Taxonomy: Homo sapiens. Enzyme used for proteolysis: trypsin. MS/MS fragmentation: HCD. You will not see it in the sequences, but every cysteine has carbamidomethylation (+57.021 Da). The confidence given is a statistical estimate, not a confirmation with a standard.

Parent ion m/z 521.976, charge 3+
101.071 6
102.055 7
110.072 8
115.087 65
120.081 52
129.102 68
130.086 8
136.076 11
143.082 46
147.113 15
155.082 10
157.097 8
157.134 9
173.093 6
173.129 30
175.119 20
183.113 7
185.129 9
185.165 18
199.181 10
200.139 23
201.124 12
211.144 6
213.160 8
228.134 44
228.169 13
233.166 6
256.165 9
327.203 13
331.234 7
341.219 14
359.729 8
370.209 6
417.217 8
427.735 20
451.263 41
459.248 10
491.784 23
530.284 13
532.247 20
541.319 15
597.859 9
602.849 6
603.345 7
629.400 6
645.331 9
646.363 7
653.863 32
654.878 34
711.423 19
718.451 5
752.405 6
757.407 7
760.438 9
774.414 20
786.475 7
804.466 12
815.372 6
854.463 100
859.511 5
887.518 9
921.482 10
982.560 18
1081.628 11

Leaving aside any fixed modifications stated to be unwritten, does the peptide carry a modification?
Yes, the peptide bears carbamylation on the N-terminus.

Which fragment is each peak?
immonium H (110.072); a1 (115.087); immonium F (120.081); b1 (143.082); internal IA-CO (157.134); y1 (175.119); internal IA (185.129); internal IV-CO (185.165); internal LN-CO (200.139); internal IV (213.160); internal LN (228.134); a2 (228.169); b2 (256.165); internal NIV (327.203); internal LNI (341.219); b3 (370.209); y7++ (427.735); y3 (459.248); y8++ (491.784); y4 (530.284); y9++ (541.319); y10++ (597.859); y11-NH3++ (646.363); y11++ (654.878); y12++ (711.423); y6 (757.407); y7 (854.463); y8 (982.560); y9 (1081.628)

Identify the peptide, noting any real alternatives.
- (carb)-VLNIVKPNIAHFR 99%

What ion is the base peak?
For m/z 854.463, the assignment is y7: the last 7 residues (PNIAHFR), charge 1+.

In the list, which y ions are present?
y1, y3, y4, y6, y7, y8, y9, y10, y11 and y12.

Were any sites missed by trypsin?
No, none.